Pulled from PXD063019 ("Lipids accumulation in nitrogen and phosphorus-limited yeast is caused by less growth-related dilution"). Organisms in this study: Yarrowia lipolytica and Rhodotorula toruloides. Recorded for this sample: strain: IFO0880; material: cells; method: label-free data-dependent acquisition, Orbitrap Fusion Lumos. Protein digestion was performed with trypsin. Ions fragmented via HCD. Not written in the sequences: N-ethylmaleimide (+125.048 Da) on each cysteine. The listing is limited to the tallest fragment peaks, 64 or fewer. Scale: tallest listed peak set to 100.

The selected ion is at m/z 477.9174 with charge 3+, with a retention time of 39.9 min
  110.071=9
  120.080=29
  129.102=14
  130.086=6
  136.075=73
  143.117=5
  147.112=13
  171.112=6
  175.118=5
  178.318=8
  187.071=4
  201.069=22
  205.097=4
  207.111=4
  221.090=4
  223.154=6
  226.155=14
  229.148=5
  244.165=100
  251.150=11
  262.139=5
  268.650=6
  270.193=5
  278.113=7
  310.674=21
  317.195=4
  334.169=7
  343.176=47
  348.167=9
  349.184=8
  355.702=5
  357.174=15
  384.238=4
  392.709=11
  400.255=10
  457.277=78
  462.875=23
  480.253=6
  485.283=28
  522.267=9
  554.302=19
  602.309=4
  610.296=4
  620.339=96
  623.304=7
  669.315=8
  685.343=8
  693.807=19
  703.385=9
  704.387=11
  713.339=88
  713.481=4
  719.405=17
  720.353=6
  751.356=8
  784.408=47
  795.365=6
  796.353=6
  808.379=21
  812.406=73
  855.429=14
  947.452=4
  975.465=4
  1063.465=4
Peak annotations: y2 = 244.165, y6 = 620.339, b5 = 713.339, y5 = 457.277, immonium Y = 136.075, b6 = 812.406, a6 = 784.408, b4 = 485.283, y6++ = 310.674, y7 = 719.405, b5++ = 357.174, y2-H2O = 226.155, y1-H2O = 129.102, y1 = 147.112, y4 = 400.255, b5-H2O++ = 348.167, a5 = 685.343, internal YGG = 278.113, y1-NH3 = 130.086, b2 = 270.193, b7 = 975.465, internal YG = 221.090, b3 = 384.238
Best candidate: IRNTCVYGGVPK (very high)
Calculated monoisotopic mass: 1430.7340 Da
Bond coverage: 9 of 11
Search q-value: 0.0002
Measured neutral mass: 1430.730 Da